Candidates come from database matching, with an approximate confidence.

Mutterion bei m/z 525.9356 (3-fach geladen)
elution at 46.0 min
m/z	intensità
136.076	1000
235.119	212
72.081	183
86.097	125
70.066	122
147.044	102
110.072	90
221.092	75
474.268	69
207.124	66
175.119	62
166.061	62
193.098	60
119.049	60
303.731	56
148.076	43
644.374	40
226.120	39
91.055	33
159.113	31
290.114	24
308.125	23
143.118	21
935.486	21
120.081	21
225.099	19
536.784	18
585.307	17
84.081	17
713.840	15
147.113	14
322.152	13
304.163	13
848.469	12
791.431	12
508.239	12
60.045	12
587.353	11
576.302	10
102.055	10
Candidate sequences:
* YGSVPHSGFGLGLER | 99%
Modified residues: none | Calculated mass: 1574.7841 Da | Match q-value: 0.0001 | Source protein: Asparagine--tRNA ligase (asnS, A0A3F3H614) | Protein positions: 396-410 | Organism: Fructobacillus tropaeoli | Order not shown by the fragments: Y1-G2, G12-L13
Marked peaks: 60.045 (imm S) | 70.066 (imm P) | 72.081 (imm V) | 86.097 (imm L/I) | 102.055 (imm E) | 110.072 (imm H) | 120.081 (imm F) | 136.076 (imm Y) | 175.119 (y1) | 193.098 (a2) | 207.124 (int(PH-CO)) | 221.092 (b2) | 225.099 (int(HS)) | 235.119 (int(PH)) | 290.114 (b3-H2O) | 304.163 (y2) | 308.125 (b3) | 322.152 (int(PHS)) | 474.268 (y4) | 536.784 (y10++) | 576.302 (y11-H2O++) | 585.307 (y11++) | 587.353 (y5) | 644.374 (y6) | 791.431 (y7) | 848.469 (y8) | 935.486 (y9)

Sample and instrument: Sample organism: Fructobacillus tropaeoli. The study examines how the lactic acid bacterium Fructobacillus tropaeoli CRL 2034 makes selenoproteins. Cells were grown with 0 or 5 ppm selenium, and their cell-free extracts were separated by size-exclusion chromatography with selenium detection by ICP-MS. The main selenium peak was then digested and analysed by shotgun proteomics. Recorded for this sample: strain: CRL 2034; material: cell-free extract; medium: MRSf; time: 24 h growth; extract: size-exclusion chromatography selenium peak fraction, trypsin digest. Digest: trypsin. These are HCD spectra acquired on Q Exactive HF.